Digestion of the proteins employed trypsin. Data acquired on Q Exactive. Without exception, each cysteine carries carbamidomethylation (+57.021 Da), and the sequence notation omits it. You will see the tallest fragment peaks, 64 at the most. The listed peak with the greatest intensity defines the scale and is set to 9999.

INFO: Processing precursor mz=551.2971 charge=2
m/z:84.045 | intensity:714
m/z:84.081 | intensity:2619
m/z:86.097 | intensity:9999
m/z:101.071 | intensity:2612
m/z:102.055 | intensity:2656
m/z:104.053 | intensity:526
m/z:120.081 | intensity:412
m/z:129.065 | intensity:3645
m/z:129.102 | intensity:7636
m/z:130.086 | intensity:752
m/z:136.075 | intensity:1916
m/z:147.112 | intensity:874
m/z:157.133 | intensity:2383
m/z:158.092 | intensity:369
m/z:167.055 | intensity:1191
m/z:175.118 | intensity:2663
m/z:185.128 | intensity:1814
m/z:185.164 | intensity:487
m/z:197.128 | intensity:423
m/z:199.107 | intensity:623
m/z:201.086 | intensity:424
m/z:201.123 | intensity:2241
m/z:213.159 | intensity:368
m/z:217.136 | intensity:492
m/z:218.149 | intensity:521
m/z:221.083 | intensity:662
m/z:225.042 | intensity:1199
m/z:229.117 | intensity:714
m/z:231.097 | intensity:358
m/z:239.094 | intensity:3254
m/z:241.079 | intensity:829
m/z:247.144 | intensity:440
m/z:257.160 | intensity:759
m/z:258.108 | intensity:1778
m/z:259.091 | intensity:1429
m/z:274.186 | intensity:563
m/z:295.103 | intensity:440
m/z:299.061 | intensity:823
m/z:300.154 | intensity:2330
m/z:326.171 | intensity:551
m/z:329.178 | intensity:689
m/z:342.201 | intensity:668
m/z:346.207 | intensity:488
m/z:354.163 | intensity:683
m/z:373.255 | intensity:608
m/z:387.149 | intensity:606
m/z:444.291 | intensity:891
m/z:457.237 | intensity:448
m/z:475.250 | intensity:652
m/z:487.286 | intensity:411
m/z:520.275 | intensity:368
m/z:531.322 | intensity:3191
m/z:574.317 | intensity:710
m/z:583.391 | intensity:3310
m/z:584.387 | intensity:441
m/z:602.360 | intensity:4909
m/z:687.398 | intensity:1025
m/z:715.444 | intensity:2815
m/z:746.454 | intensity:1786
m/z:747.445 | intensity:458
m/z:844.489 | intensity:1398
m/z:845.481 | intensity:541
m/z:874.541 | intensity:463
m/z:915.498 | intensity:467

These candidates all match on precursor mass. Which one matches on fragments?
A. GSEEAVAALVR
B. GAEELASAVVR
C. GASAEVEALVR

GAEELASAVVR (B). Count of matched b and y ions: 2 for A, 11 for B and 3 for C.

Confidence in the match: 0.99
Matched peaks: Imm-E-H2O at 84.05, Imm-L/I at 86.10, a2 at 101.07, Imm-E at 102.06, b2 at 129.07, y1-NH3 at 158.09, y1 at 175.12, y2-NH3 at 257.16, b3 at 258.11, y2 at 274.19, y3 at 373.26, b4 at 387.15, y4 at 444.29, y5 at 531.32, y6 at 602.36, y7 at 715.44, y8 at 844.49
Likely co-fragmented peptide: LADILVEQAK, charge 2, m/z 550.32; its peaks: y1 at 147.11, b2 at 185.13, y2 at 218.15, b3 at 300.15, y3 at 346.21, y4 at 475.25, y5 at 574.32, y6 at 687.40